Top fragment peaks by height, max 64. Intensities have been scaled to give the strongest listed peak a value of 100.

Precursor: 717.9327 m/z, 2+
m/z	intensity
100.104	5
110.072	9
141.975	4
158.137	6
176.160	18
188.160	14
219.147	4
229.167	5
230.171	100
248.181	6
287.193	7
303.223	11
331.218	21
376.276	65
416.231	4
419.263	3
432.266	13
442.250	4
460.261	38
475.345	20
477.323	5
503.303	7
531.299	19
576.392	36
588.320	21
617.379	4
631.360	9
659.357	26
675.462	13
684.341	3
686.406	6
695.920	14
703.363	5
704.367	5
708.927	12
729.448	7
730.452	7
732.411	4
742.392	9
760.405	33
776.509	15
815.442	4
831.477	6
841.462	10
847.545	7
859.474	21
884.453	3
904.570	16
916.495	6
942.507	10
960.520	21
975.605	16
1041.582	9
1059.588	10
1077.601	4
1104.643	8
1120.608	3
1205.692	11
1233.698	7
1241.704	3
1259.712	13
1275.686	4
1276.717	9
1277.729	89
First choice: (tmt)-TEAGATVTVK(tmt) (0.99)
Monoisotopic mass: 1433.8495 Da
Error: +0.9 ppm
Matched intensity: 68%
Bond coverage: 9 of 9
Order not fixed by the main ion series: none
Interpreted peaks:
376.276,y1
475.345,y2
576.392,y3
675.462,y4
776.509,y5
847.545,y6
904.570,y7
975.605,y8
1104.643,y9
331.218,b1
460.261,b2
531.299,b3
588.320,b4
659.357,b5
760.405,b6
859.474,b7
960.520,b8
1059.588,b9
442.250,b2-H2O
742.392,b6-H2O
841.462,b7-H2O
942.507,b8-H2O
1041.582,b9-H2O
303.223,a1
432.266,a2
503.303,a3
631.360,a5
732.411,a6
831.477,a7
708.927,precursor-H2O++
230.171,cleaved tag

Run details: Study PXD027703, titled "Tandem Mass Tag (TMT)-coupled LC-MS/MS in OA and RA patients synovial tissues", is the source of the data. Source organism: Homo sapiens. Protease for the digest: trypsin. Fragmentation by HCD; spectra measured on Q Exactive.